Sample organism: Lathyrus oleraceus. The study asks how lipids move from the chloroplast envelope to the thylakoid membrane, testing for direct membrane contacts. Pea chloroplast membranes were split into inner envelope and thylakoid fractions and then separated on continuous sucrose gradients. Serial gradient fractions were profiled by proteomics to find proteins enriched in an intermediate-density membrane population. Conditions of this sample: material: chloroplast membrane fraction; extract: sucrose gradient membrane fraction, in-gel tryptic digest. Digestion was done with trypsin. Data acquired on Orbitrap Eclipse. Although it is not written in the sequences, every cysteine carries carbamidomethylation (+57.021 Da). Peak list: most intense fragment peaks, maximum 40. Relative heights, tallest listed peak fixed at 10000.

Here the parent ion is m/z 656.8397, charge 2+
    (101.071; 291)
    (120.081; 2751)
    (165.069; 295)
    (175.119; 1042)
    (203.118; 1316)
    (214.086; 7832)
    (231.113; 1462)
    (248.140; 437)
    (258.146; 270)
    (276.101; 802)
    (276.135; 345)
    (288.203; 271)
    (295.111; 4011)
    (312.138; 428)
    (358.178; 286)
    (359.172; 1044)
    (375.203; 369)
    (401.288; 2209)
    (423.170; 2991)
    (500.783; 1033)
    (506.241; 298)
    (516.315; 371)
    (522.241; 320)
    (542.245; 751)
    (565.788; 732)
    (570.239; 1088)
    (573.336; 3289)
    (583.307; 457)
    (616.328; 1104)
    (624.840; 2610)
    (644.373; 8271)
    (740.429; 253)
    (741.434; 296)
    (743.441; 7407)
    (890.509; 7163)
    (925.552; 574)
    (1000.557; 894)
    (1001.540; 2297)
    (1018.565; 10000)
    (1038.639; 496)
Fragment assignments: y1 +R (175.12); y2 +I (288.20); y3 +L (401.29); y4 +D (516.32); y5 +G (573.34); y6 +A (644.37); y7 +V (743.44); y8 +F (890.51); y9 +Q (1018.57); y10++ +M[Oxidation] (583.31); b2 +FM[Oxidation] (295.11); b3 +Q (423.17); b4 +F (570.24); y9-H2O (1000.56); y9-NH3 (1001.54); y9-H2O++ (500.78); b2-CH4SO (231.11); b3-CH4SO (359.17); b4-CH4SO (506.24); a4 (542.25); precursor-CH4SO++ (624.84); QF-CO internal (248.14); M[Oxidation]Q internal (276.10); QF internal (276.14); QFV internal (375.20); M[Oxidation]QFV internal (522.24); immonium Q (101.07); immonium F (120.08)
Sequence: FM[Oxidation]QFVAGDLIR
Assignment confidence: confident, 99%
Molecular formula: C60H93N15O16S | Calculated mass: 1311.6645 Da | Mass error: +0.2 ppm | Protein match: (S)-ureidoglycine aminohydrolase cupin domain-containing protein (KIW84_064325, A0A9D4W9W9) | Location: 106-116 | Measured neutral mass: 1311.665 Da | Order not shown by the fragments: none